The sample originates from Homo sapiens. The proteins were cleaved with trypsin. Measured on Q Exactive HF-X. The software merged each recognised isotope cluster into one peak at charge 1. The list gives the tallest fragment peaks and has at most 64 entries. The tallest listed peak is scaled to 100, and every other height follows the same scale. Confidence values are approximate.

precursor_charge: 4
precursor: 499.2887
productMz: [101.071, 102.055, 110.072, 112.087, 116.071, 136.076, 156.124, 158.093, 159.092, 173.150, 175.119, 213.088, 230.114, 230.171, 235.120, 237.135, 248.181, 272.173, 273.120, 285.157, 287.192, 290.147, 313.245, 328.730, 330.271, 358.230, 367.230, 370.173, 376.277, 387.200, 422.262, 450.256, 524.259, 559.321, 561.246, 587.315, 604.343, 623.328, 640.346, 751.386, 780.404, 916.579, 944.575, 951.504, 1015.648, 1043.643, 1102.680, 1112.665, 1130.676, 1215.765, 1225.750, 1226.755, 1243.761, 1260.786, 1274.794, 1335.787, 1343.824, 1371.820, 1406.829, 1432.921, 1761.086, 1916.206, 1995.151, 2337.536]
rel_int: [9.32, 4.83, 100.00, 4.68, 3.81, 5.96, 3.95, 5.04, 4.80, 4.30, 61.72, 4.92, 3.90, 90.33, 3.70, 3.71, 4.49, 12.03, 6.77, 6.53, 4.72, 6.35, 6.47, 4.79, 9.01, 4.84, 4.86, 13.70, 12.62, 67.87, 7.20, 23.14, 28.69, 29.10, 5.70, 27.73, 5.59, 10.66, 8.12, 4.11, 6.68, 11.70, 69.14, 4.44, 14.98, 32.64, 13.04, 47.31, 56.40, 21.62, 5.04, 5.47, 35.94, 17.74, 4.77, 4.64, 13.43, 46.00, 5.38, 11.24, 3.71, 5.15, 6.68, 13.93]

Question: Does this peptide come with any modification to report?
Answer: Yes, list a TMT 6/10/11-plex tag on the N-terminus and a TMT 6/10/11-plex tag on K4.

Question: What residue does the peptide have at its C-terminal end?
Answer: R, that is, arginine.

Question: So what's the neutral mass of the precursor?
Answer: 1993.126 Da, the result of (m/z minus 1.00728) times 4.

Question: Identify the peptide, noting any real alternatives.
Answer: [TMT6plex]-GYHK[TMT6plex]VSLQVHPDR
Confidence: very strong, 99%
Runners-up: n/a

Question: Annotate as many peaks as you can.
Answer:
* 101.071 = imm(Q)
* 110.072 = imm(H)
* 112.087 = imm(R-NH3)
* 136.076 = imm(Y)
* 158.093 = y1-NH3
* 175.119 = y1
* 213.088 = int. PD
* 230.171 = tag ion
* 235.120 = int. HP
* 237.135 = int. VH
* 273.120 = y2-NH3
* 285.157 = b3-H2O²⁺
* 287.192 = b1
* 290.147 = y2
* 370.173 = y3-NH3
* 387.200 = y3
* 422.262 = a2
* 450.256 = b2
* 524.259 = y4
* 559.321 = a3
* 587.315 = b3
* 623.328 = y5
* 751.386 = y6
* 916.579 = a4
* 944.575 = b4
* 951.504 = y8
* 1015.648 = a5
* 1043.643 = b5
* 1102.680 = a6
* 1112.665 = b6-H2O
* 1130.676 = b6
* 1215.765 = a7
* 1225.750 = b7-H2O
* 1226.755 = b7-H2O 13C
* 1243.761 = b7
* 1343.824 = a8
* 1371.820 = b8